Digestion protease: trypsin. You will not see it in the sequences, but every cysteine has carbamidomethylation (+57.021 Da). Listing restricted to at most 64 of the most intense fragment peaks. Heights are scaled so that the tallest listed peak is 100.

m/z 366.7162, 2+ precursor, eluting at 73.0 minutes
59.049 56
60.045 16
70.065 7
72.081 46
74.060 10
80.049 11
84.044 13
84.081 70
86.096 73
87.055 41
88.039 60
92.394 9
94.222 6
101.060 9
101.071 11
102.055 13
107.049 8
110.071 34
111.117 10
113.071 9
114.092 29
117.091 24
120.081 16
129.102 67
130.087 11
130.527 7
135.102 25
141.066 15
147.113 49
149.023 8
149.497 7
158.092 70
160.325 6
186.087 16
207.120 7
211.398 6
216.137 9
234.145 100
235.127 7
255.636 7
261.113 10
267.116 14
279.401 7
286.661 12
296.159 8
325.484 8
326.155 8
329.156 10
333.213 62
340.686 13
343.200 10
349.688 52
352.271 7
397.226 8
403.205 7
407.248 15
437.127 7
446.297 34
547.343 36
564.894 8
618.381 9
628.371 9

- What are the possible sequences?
  NATIVSK (prob. 99%)

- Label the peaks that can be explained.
  147.113 y1, 234.145 y2, 333.213 y3, 446.297 y4, 547.343 y5, 618.381 y6, 186.087 b2, 129.102 y1-H2O, 130.087 y1-NH3, 216.137 y2-H2O, 87.055 a1, 158.092 a2, 60.045 Imm-S, 72.081 Imm-V, 74.060 Imm-T, 84.081 Imm-K-NH3, 86.096 Imm-L/I

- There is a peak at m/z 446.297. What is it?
  That's y4 at m/z 446.297, in other words the last 4 residues (IVSK), charge 1+.

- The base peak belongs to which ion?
  Peak at m/z 234.145, assigned y2: the last 2 residues (SK), charge 1+.

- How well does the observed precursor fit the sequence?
  The mass error is +0.1 ppm, as the calculated m/z is 366.7162.

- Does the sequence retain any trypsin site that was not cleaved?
  Count: 0.